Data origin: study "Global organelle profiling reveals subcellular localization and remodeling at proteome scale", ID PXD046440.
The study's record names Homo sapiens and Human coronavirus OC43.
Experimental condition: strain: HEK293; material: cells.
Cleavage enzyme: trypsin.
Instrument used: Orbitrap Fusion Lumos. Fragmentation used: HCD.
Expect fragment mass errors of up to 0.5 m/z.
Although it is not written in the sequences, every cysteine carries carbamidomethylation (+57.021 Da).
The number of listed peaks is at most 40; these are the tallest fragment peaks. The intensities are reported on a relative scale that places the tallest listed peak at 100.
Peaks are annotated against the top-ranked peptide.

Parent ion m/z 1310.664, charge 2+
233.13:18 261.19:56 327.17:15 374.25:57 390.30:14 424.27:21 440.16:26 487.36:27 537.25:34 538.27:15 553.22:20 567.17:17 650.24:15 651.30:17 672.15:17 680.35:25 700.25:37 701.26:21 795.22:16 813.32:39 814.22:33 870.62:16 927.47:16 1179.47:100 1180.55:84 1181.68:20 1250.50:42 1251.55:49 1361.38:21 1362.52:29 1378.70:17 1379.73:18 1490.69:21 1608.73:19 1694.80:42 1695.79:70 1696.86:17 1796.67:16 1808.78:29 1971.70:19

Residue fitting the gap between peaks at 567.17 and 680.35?
They sit 113.18 apart, and that matches leucine or isoleucine (L/I) (residue mass 113.08).

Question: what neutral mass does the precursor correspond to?
2619.313 Da, from (m/z − 1.00728) × 2.

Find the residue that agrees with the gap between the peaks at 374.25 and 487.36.
The step is 113.11; leucine or isoleucine (L/I) has residue mass 113.08 and matches it.

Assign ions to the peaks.
567.17 is y(4) | 680.35 is y(5) +L | 1179.47 is y(10) | 1250.50 is y(11) +A | 1378.70 is y(12) +Q | 1694.80 is y(15) +STQ | 261.19 is b(2) +LF | 374.25 is b(3) +L | 487.36 is b(4) +I | 650.24 is b(5) +Y | 813.32 is b(6) +Y | 1608.73 is b(14)-NH3 | 233.13 is a(2) | 1180.55 is y(10) isotope | 1379.73 is y(12) isotope

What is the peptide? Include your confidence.
LFLIYYISTQQAPSEADLEQYK (0.99)

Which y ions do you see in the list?
y4, y5, y10, y11, y12 and y15.

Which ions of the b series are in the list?
b2, b3, b4, b5 and b6.

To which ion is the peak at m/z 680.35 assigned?
mz=680.35; ion=y(5); description=the last 5 residues (LEQYK), charge 1+

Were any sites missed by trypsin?
None were missed.